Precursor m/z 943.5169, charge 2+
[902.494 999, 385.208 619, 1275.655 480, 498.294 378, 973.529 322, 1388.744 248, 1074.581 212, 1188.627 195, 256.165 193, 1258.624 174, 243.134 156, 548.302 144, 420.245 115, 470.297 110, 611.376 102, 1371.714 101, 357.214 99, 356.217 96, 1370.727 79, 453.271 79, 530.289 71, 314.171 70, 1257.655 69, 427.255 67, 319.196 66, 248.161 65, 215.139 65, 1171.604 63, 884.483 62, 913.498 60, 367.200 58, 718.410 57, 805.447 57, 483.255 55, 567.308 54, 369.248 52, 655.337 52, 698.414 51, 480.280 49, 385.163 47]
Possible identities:
* AAIEILSNTAPSGIQTATK [near certain, 99%]
Modifications: none
Calculated mass: 1885.0157 Da
Error: +1.9 ppm
Intensity explained: 95%
Backbone bonds with an ion: 14 of 18
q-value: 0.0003
Neutral mass: 1885.019 Da
Fragment ions:
[902.494 999 y9, 385.208 619 b4, 1275.655 480 y13, 498.294 378 b5, 973.529 322 y10, 1388.744 248 y14, 1074.581 212 y11, 1188.627 195 y12, 256.165 193 b3, 1258.624 174 y13-17, 243.134 156 int. IE, 548.302 144 y5, 420.245 115 y4, 470.297 110 a5, 611.376 102 b6, 1371.714 101 y14-17, 357.214 99 a4, 356.217 96 int. IEI, 1370.727 79 y14-18, 453.271 79 n/a, 530.289 71 y5-18, 314.171 70 int. AIE, 1257.655 69 y13-18, 427.255 67 int. AIEI, 319.196 66 y3, 248.161 65 y2, 215.139 65 int. IE-28, 1171.604 63 y12-17, 884.483 62 y9-18, 913.498 60 b9, 367.200 58 b4-18, 718.410 57 y7, 805.447 57 y8, 483.255 55 int. PSGIQ, 567.308 54 n/a, 369.248 52 n/a, 655.337 52 n/a, 698.414 51 b7, 480.280 49 b5-18, 385.163 47 n/a]

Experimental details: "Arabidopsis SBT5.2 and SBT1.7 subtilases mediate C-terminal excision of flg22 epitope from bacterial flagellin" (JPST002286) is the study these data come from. The proteins underwent trypsin digestion. Instrument: Q Exactive (fragmentation by HCD).